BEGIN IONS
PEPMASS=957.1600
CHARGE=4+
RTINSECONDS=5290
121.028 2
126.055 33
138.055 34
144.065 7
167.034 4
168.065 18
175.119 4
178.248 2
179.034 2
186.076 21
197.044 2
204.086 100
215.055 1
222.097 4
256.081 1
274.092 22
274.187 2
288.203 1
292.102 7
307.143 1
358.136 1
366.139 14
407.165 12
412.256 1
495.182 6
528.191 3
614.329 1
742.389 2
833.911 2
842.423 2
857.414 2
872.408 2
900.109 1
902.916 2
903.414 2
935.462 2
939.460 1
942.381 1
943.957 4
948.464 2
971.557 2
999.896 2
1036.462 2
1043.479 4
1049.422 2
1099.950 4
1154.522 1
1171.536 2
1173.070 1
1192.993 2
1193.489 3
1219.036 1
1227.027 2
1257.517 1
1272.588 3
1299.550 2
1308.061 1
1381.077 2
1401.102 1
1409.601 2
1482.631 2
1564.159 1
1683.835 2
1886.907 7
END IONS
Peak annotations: y1 +R (175.119), y2 +L (288.203), y4 +YY (614.329), y5 +Q (742.389), y6 +D (857.414), y8 +GE (1043.479), y9 +Q (1171.536), y10 +T (1272.588), b4 (412.256), HexNAc fragment oxonium (138.055), HexNAc fragment oxonium (144.065), HexNAc-2H2O oxonium (168.065), HexNAc-H2O oxonium (186.076), HexNAc oxonium (204.086), NeuAc-H2O oxonium (274.092), NeuAc oxonium (292.102), HexHexNAc oxonium (366.139), Hex2HexNAc oxonium (528.191), Y0^2 (842.423), Y1^2 (943.957), Y0 (1683.835), Y1 (1886.907)
Peptide candidates:
1. LANLTQGEDQYYLR with an N-glycan of about 2142 Da, composition not settled (confidence 0.90)

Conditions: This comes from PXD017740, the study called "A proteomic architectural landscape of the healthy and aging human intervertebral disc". The sample material stems from Homo sapiens. Experimental condition: material: intervertebral disc; extract: 4M guanidine hydrochloride extract, tryptic peptides; fraction: high pH reversed-phase fraction 2. The protease used was trypsin. Precursors were fragmented using HCD; instrument: Orbitrap Fusion Lumos.